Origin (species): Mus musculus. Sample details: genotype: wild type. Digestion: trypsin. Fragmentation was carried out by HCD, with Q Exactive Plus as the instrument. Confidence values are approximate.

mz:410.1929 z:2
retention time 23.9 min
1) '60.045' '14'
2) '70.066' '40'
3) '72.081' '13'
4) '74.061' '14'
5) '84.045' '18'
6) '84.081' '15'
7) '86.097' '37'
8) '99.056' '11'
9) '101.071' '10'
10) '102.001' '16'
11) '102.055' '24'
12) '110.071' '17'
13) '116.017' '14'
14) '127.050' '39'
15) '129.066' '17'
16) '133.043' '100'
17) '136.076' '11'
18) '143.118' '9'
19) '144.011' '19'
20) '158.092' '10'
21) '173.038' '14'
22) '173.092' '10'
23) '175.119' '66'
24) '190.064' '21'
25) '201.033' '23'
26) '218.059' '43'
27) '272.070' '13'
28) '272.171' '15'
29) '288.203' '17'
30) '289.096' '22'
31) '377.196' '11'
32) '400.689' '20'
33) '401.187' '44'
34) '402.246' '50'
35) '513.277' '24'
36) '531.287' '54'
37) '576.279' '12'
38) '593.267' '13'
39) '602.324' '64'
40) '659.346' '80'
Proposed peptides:
  C(cam)GAENIR, confident, 99%
PTMs: carbamidomethylation on C1
Molecular formula: C31H54N12O12S
Monoisotopic mass: 818.3705 Da
Precursor mass error: +0.9 ppm
Backbone bonds with an ion: 6 of 6
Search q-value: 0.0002
From protein: Ferrochelatase, mitochondrial (Fech, P22315)
Observed mass: 818.371 Da
Peaks accounted for:
1) '60.045' '14' [?]
2) '70.066' '40' [?]
3) '72.081' '13' [?]
4) '74.061' '14' [?]
5) '84.045' '18' [immonium E-18]
6) '84.081' '15' [?]
7) '86.097' '37' [immonium L/I]
8) '99.056' '11' [?]
9) '101.071' '10' [int(GA-28)]
10) '102.001' '16' [?]
11) '102.055' '24' [immonium E]
12) '110.071' '17' [?]
13) '116.017' '14' [?]
14) '127.050' '39' [?]
15) '129.066' '17' [int(GA)]
16) '133.043' '100' [a1]
17) '136.076' '11' [?]
18) '143.118' '9' [?]
19) '144.011' '19' [?]
20) '158.092' '10' [y1-17]
21) '173.038' '14' [?]
22) '173.092' '10' [?]
23) '175.119' '66' [y1]
24) '190.064' '21' [a2]
25) '201.033' '23' [?]
26) '218.059' '43' [b2]
27) '272.070' '13' [?]
28) '272.171' '15' [?]
29) '288.203' '17' [y2]
30) '289.096' '22' [b3]
31) '377.196' '11' [?]
32) '400.689' '20' [?]
33) '401.187' '44' [precursor-18^2]
34) '402.246' '50' [y3]
35) '513.277' '24' [y4-18]
36) '531.287' '54' [y4]
37) '576.279' '12' [?]
38) '593.267' '13' [?]
39) '602.324' '64' [y5]
40) '659.346' '80' [y6]